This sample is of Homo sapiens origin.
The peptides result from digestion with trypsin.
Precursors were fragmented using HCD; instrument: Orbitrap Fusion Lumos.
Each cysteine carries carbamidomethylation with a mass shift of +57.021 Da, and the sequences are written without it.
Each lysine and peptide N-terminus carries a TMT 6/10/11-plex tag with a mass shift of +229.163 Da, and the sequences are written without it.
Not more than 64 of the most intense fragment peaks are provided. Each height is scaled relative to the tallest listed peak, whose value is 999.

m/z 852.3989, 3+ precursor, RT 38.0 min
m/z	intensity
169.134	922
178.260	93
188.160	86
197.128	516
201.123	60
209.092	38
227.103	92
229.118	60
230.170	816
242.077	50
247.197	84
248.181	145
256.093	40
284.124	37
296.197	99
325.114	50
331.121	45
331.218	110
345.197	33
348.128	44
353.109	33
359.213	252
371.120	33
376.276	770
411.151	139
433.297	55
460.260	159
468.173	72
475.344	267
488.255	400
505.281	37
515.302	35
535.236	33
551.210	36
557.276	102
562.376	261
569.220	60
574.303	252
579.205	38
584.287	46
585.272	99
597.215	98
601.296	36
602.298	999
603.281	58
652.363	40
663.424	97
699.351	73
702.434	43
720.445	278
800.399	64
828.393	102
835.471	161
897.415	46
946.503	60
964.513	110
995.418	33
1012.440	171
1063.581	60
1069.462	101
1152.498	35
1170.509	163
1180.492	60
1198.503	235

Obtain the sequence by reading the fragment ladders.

The precursor at m/z 852.3989, charge 3+, has a neutral mass of 2554.175 Da.

y series (read from the C-terminus; start 19.018, water plus a proton):
y1 376.276: +357.258 = K(+229.16)
y2 475.344: +99.068 = V
y3 562.376: +87.032 = S
y4 663.424: +101.048 = T
y5 720.445: +57.021 = G
y6 835.471: +115.026 = D
y7 964.513: +129.042 = E
y8 1063.581: +99.068 = V
Spacing between the final y ion and MH+: 1491.60 = an unassigned stretch

b series (read from the N-terminus; start 1.007, a proton):
b1 359.213: +358.206 = E with the terminal +229.16
b2 488.255: +129.042 = E
b3 602.298: +114.043 = N
b4 699.351: +97.053 = P
b5 828.393: +129.042 = E

b 828.393 plus y 1063.581 differs from the neutral mass plus two protons by 664.22 = an unassigned stretch

These steps get as far as EENPE<664.22>VEDGTSVK, leaving the gaps open.

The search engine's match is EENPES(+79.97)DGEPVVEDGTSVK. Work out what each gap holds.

664.22: S(+79.97)DGEPV, 664.211 by calculation
Calculated mass 2554.173 Da; observed 2554.175 Da.

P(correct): 99%
Labelled peaks: 169.13 -> int PV-CO, 197.13 -> int PV, 201.12 -> int VE-CO, 209.09 -> int PE-H2O, 227.10 -> int PE, 229.12 -> int VE, 230.17 -> whole tag, 284.12 -> int GEP, 296.20 -> int PVV, 331.22 -> a1, 359.21 -> b1, 376.28 -> y1, 460.26 -> a2, 475.34 -> y2, 488.26 -> b2, 562.38 -> y3, 574.30 -> a3, 584.29 -> b3-H2O, 585.27 -> b3-NH3, 602.30 -> b3, 663.42 -> y4, 699.35 -> b4, 702.43 -> y5-H2O, 720.45 -> y5, 800.40 -> a5, 828.39 -> b5, 835.47 -> y6, 897.42 -> b6-H3PO4, 946.50 -> y7-H2O, 964.51 -> y7, 1012.44 -> b7-H3PO4, 1063.58 -> y8, 1069.46 -> b8-H3PO4, 1198.50 -> b9-H3PO4